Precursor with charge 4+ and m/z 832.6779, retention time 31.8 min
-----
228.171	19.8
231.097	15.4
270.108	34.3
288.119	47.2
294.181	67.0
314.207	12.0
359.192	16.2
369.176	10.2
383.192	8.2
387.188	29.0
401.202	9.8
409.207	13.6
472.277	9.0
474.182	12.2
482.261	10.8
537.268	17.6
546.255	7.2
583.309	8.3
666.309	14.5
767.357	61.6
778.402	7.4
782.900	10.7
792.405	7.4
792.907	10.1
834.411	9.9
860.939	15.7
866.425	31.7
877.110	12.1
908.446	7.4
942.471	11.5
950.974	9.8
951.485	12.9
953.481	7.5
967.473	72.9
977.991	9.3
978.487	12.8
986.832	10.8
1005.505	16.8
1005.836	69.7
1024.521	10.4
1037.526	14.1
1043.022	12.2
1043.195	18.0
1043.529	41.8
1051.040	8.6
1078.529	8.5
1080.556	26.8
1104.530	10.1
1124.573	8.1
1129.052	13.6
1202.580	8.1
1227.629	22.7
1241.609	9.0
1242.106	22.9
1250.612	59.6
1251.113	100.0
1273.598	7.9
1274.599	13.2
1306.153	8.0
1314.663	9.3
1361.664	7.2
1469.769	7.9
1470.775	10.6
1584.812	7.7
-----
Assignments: 1251.11: y21²⁺ 13C, 967.47: y8, 294.18: y2, 767.36: y6, 1250.61: y21²⁺, 288.12: int(GTE), 1043.53: y27³⁺ 13C, 270.11: int(GTE-H2O), 866.43: y7, 387.19: int(GTEV), 1080.56: y9, 1242.11: y21-NH3²⁺, 1227.63: y10, 228.17: int(VK), 1043.20: y27³⁺, 537.27: y4, 1005.51: y26³⁺, 860.94: y14²⁺, 231.10: int(TE), 666.31: y5, 409.21: y3, 978.49: y16²⁺ 13C, 474.18: int(TEQD), 314.21: b3, 942.47: y15²⁺, 1470.78: y12 13C, 792.91: y13²⁺ 13C, 401.20: int(IGTE), 977.99: y16²⁺, 1314.66: y22²⁺, 1241.61: y21-H2O²⁺, 472.28: b5, 1051.04: b19²⁺, 583.31: b6-H2O, 1124.57: b20²⁺, 1306.15: y22-NH3²⁺, 1469.77: y12, 792.41: y13²⁺, 546.26: int(PFTAE)
Possible identities:
#1 SLIGTEVKPFTAEAYHNGK[Carbamidomethyl]FITVTEQDFK: fair

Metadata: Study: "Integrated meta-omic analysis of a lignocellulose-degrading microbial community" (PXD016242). The sample was digested using trypsin. These are HCD spectra acquired on Q Exactive.